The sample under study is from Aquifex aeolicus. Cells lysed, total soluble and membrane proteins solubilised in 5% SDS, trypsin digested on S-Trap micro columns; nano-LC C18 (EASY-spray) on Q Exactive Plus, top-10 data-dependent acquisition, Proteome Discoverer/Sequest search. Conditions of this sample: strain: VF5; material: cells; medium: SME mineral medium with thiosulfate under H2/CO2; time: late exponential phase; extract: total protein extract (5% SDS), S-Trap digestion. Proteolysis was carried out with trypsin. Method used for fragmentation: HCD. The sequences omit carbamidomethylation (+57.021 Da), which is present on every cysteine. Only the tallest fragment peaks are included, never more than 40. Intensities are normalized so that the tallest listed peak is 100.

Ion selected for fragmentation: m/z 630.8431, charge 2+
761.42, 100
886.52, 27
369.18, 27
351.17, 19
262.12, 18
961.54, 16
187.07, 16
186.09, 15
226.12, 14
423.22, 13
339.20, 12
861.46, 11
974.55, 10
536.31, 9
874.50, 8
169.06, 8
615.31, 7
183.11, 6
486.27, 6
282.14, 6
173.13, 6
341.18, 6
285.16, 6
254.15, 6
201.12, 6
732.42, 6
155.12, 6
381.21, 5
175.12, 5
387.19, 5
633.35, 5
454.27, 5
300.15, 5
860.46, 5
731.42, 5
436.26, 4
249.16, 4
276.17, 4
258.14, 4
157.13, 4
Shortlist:
* EGLSIPQIFEK | near certain
Modified residues: none; Calculated monoisotopic mass: 1259.6762 Da; Precursor error: -3.6 ppm; Matched intensity: 62%; Backbone bonds with an ion: 6 of 10; Protein match: Shikimate kinase (aroK, O67925); Residues: 39-49; Organism: Aquifex aeolicus; Measured neutral mass: 1259.672 Da
Identified fragments: b2-18 at 169.06, internal LS-28 at 173.13, internal LS-18 at 183.11, b2 at 187.07, internal LS at 201.12, internal PQ at 226.12, y2-18 at 258.14, b3-18 at 282.14, b3 at 300.15, internal IPQ at 339.20, b4-18 at 369.18, y6(2+) at 381.21, b4 at 387.19, y3 at 423.22, internal PQIF at 486.27, y4 at 536.31, internal PQIFE at 615.31, y6 at 761.42, y7 at 874.50, y8 at 961.54